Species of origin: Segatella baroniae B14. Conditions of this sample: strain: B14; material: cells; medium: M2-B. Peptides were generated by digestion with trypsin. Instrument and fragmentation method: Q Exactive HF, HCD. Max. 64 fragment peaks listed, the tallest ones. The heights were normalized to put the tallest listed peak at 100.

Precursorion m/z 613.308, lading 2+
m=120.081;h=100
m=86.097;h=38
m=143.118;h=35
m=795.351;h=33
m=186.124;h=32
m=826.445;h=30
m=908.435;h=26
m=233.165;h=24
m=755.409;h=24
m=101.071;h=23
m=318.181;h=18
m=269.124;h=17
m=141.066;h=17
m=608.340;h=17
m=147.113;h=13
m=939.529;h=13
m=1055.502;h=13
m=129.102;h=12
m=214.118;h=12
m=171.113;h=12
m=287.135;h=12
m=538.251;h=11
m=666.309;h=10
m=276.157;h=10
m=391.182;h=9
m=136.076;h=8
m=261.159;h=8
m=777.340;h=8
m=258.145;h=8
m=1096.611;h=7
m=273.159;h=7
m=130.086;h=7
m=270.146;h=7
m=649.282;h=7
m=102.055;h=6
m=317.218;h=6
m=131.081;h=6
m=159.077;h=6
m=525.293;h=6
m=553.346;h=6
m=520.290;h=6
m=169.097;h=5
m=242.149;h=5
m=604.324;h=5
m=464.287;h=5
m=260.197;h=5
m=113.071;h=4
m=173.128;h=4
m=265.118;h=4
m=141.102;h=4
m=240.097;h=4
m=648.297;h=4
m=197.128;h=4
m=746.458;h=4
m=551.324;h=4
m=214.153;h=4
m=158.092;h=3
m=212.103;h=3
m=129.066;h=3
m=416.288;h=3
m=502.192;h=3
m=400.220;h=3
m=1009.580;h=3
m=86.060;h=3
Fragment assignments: 147.11 -> y1 +K, 276.16 -> y2 +E, 391.18 -> y3 +D, 538.25 -> y4 +F, 666.31 -> y5 +Q, 795.35 -> y6 +E, 908.44 -> y7 +L, 1055.50 -> y8 +F, 171.11 -> b2 +GL, 318.18 -> b3 +F, 129.10 -> y1-H2O, 130.09 -> y1-NH3, 258.15 -> y2-H2O, 648.30 -> y5-H2O, 649.28 -> y5-NH3, 777.34 -> y6-H2O, 143.12 -> a2, 233.17 -> int. LF-CO, 261.16 -> int. LF, 86.10 -> imm(L/I), 101.07 -> imm(Q), 102.06 -> imm(E), 120.08 -> imm(F)
Call: GLFLEQFDEK
How sure: near certain
Elemental formula: C57H84N12O18 | Theoretical neutral mass: 1224.6027 Da | Intensity explained: 57% | Backbone bonds with an ion: 8 of 9 | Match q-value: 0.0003 | Protein match: Putative lipoprotein (PBR_0174, D8DZW7) | Organism: Segatella baroniae | Precursor neutral mass: 1224.601 Da
Probably mixed in: GTQLAFGSFGIK (2+, m/z 613.33): 159.08 -> b2, 260.20 -> y2, 287.14 -> b3, 317.22 -> y3, 400.22 -> b4, 464.29 -> y4, 608.34 -> y6, 755.41 -> y7, 826.45 -> y8, 939.53 -> y9